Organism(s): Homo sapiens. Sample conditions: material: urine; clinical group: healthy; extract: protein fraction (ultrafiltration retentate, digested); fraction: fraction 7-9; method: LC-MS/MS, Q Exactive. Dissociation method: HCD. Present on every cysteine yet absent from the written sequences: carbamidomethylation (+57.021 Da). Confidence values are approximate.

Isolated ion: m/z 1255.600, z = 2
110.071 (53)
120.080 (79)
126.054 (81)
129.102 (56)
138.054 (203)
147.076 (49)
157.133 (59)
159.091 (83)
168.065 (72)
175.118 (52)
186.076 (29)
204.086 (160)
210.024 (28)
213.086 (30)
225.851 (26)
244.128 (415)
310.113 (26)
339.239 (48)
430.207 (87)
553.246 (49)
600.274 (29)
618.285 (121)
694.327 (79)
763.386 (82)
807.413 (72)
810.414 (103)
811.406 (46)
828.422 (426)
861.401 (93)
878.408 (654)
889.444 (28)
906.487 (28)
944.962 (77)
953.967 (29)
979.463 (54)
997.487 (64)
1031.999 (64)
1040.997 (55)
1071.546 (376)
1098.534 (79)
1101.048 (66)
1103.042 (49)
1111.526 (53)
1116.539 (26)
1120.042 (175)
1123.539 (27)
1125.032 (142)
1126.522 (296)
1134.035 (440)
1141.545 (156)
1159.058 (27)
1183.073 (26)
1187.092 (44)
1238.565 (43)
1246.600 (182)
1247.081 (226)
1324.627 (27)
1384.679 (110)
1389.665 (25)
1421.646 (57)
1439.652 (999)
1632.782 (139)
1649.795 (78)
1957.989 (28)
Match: HGDRSPIDTFPTDPIKESSWPQ
How sure: near certain, 99%
Molecular formula: C111H164N30O37
Calculated monoisotopic mass: 2509.1874 Da
Measured neutral mass: 2509.185 Da
Fragment annotation: 110.071: immonium H, 120.080: immonium F, 147.076: y1, 159.091: immonium W, 213.086: internal-DP, 244.128: y2, 310.113: b3, 339.239: internal-PIK, 430.207: y3, 553.246: b5, 763.386: b7, 861.401: y7, 878.408: b8, 889.444: b16++, 944.962: b17-H2O++, 953.967: b17++, 979.463: b9, 997.487: b18++, 1031.999: b19-H2O++, 1040.997: b19++, 1071.546: y9, 1098.534: a10, 1101.048: y19++, 1125.032: b20-H2O++, 1126.522: b10, 1134.035: b20++, 1246.600: parent-H2O++, 1247.081: parent-NH3++, 1324.627: b12, 1384.679: y12, 1421.646: b13-H2O, 1439.652: b13, 1632.782: y14, 1649.795: b15